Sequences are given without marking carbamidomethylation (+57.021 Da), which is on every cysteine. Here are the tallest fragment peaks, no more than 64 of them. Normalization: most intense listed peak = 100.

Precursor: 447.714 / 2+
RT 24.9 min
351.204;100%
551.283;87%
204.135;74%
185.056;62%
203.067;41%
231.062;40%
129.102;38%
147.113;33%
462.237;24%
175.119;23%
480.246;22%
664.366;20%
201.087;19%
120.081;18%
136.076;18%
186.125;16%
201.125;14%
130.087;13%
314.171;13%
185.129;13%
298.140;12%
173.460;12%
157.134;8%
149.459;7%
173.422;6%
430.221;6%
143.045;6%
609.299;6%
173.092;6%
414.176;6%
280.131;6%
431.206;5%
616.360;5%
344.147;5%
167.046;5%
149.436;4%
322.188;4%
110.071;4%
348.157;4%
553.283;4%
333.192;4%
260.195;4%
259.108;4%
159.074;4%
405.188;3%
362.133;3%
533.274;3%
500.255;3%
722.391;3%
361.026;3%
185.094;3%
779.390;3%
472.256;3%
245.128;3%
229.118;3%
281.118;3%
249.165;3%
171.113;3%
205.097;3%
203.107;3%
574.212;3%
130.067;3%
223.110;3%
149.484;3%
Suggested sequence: DDIAEFGK (99%)
Modified residues: none | Molecular formula: C39H59N9O15 | Calculated mass: 893.4131 Da | Share of listed intensity explained: 70% | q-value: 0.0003 | Protein's organism: Fusobacterium nucleatum | Neutral mass: 893.413 Da | Order taken from the database: none
Marked peaks:
mz,ion
120.08,immonium F
129.10,y1-H2O
130.09,y1-NH3
147.11,y1
157.13,int IA-CO
173.09,int AE-CO
185.13,int IA
186.13,y2-H2O
201.09,int AE
201.13,int DI-CO
203.07,a2
204.14,y2
205.10,int FG
229.12,int DI
231.06,b2
314.17,int IAE
333.19,y3-H2O
344.15,b3
348.16,int AEF
351.20,y3
462.24,y4-H2O
480.25,y4
533.27,y5-H2O
551.28,y5
664.37,y6
779.39,y7

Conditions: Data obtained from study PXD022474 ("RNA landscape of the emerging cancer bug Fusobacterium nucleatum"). In terms of species, the sample is from Fusobacterium nucleatum subsp. nucleatum ATCC 23726. The sample: strain: ATCC 23726. The peptides result from digestion with trypsin. Measured on Orbitrap Fusion (HCD).